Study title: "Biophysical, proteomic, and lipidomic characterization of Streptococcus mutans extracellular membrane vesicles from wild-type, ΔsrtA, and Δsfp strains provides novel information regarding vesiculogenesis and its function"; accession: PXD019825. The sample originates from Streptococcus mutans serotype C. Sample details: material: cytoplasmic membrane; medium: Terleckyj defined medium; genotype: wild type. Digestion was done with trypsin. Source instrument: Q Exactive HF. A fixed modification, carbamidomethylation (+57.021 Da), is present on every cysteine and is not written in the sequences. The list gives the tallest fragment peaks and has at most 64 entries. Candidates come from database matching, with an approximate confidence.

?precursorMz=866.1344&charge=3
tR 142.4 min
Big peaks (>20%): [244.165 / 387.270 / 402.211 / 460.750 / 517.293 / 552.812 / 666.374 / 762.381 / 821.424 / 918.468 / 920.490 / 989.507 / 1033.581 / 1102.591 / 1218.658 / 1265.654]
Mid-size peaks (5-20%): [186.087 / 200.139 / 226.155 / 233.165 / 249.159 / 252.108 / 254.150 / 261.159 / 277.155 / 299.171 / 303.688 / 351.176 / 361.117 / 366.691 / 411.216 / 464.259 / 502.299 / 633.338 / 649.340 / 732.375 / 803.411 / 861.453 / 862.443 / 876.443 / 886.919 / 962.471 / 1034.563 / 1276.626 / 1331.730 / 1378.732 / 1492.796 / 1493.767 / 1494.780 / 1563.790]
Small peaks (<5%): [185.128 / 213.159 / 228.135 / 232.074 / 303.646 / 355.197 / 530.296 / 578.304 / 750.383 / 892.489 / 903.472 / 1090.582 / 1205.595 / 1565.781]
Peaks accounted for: 918.468 -> y(8) | 920.490 -> b(9) | 989.507 -> y(9) | 1265.654 -> y(11) | 1102.591 -> y(10) | 821.424 -> b(8) | 460.750 -> b(9)^2 | 517.293 -> b(10)^2 | 666.374 -> b(13)^2 | 762.381 -> y(6) | 402.211 -> b(8)-18^2 | 552.812 -> b(11)^2 | 387.270 -> y(3) | 1218.658 -> b(12) | 1033.581 -> b(10) | 299.171 -> int(LNA) | 633.338 -> y(5) | 861.453 -> y(7) | 411.216 -> b(8)^2 | 1492.796 -> y(13) | 1378.732 -> y(12) | 366.691 -> b(7)-18^2 | 252.108 -> b(2) | 1331.730 -> b(13) | 732.375 -> b(7)-18 | 464.259 -> b(4) | 803.411 -> b(8)-18 | 649.340 -> b(6) | 249.159 -> int(LY-28) | 200.139 -> int(LN-28) | 186.087 -> int(NA) | 277.155 -> int(LY) | 502.299 -> y(4) | 351.176 -> b(3) | 185.128 -> int(IA) | 213.159 -> int(VL) | 903.472 -> b(9)-17 | 750.383 -> b(7) | 228.135 -> int(LN) | 578.304 -> b(5)
Candidate: HNVLNATAVIANLYIAGVEMDLVR
Est. probability: 99%
Mods: none; Formula: C115H190N32O34S; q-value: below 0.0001; From protein: UDP-N-acetylmuramate--L-alanine ligase (murC, Q8DSP4); Location: 274-297; Species: Streptococcus mutans